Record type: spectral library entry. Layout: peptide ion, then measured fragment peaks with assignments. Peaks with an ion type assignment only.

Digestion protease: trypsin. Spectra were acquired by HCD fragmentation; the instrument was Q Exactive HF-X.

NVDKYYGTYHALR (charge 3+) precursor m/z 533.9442
(110.073 m/z, 100) (immonium H)
(136.078 m/z, 68) (immonium Y)
(175.121 m/z, 48) (y1)
(186.126 m/z, 99) (a2)
(214.122 m/z, 21) (b2)
(248.656 m/z, 27) (y4^2+)
(359.245 m/z, 32) (y3)
(490.756 m/z, 15) (y8^2+)
(496.311 m/z, 40) (y4)
(572.291 m/z, 18) (y9^2+)
(659.372 m/z, 15) (y5)
(693.852 m/z, 29) (y11^2+)
(817.444 m/z, 37) (y7)
(980.508 m/z, 31) (y8)
(1143.574 m/z, 20) (y9)
Est. probability: 99%

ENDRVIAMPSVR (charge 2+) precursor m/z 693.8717
(158.095 m/z, 8) (y1-NH3)
(175.122 m/z, 68) (y1)
(257.165 m/z, 6) (y2-NH3)
(441.252 m/z, 19) (y4-NH3)
(458.279 m/z, 15) (y4)
(514.814 m/z, 53) (y9^2+)
(515.229 m/z, 11) (b4)
(589.323 m/z, 10) (y5)
(629.351 m/z, 35) (y11^2+)
(660.362 m/z, 17) (y6)
(684.866 m/z, 100) (parent-H2O^2+)
(773.449 m/z, 19) (y7)
(798.417 m/z, 7) (b7)
(872.513 m/z, 15) (y8)
(929.462 m/z, 22) (b8)
(1113.537 m/z, 8) (b10)
(1184.620 m/z, 8) (a11)
(1212.615 m/z, 13) (b11)
Est. probability: 99%

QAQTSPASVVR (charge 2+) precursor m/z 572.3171
(101.073 m/z, 24) (a1)
(172.110 m/z, 16) (a2)
(175.122 m/z, 19) (y1)
(182.095 m/z, 29) (b2-H2O)
(183.079 m/z, 12) (b2-NH3)
(200.106 m/z, 20) (b2)
(310.155 m/z, 10) (b3-H2O)
(311.139 m/z, 32) (b3-NH3)
(314.697 m/z, 16) (y6^2+)
(328.166 m/z, 12) (b3)
(412.189 m/z, 8) (b4-NH3)
(460.298 m/z, 11) (y4)
(463.766 m/z, 12) (y9-H2O^2+)
(563.314 m/z, 91) (parent-H2O^2+)
(628.386 m/z, 100) (y6)
(715.419 m/z, 44) (y7)
(816.471 m/z, 51) (y8)
(944.528 m/z, 35) (y9)
(1015.560 m/z, 7) (y10)
Est. probability: 99%